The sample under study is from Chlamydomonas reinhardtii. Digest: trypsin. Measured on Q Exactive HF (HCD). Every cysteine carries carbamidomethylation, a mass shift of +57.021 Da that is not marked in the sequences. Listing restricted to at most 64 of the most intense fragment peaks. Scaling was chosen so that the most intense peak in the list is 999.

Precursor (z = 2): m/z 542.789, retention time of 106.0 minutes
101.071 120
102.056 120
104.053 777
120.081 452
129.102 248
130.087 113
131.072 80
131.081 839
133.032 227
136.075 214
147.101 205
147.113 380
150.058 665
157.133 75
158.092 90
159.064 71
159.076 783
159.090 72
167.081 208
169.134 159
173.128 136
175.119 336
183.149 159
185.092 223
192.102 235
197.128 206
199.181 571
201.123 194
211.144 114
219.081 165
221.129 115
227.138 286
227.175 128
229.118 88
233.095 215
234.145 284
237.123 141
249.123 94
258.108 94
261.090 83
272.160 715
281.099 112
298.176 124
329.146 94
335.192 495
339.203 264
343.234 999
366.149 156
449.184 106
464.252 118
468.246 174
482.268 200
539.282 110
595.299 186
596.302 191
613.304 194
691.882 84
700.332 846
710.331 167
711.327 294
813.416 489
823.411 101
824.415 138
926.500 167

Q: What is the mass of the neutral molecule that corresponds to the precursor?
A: 1083.563 Da, from (m/z − 1.00728) × 2.

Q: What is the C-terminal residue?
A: Residue: lysine (K).

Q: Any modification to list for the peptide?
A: No modifications to list.

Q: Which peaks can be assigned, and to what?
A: {"y1": 147.11, "y2": 234.15, "y3": 335.19, "y5": 613.30, "y6": 700.33, "y7": 813.42, "y8": 926.50, "b2": 159.08, "b3": 272.16, "y1-H2O": 129.10, "y1-NH3": 130.09, "y4-H2O": 464.25, "a2": 131.08, "internal IS-CO": 173.13, "internal LI-CO": 199.18, "internal IS": 201.12, "internal SM": 219.08, "internal FT-CO": 221.13, "internal LI": 227.18, "internal FT": 249.12, "internal SMF": 366.15, "immonium M": 104.05, "immonium F": 120.08}

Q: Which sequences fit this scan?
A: SALISMFTSK
Conf.: 99%
Lower-ranked matches: none

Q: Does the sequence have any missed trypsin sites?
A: No missed sites.

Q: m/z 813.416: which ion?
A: m/z 813.416 represents y7, namely the last 7 residues (ISMFTSK), charge 1+.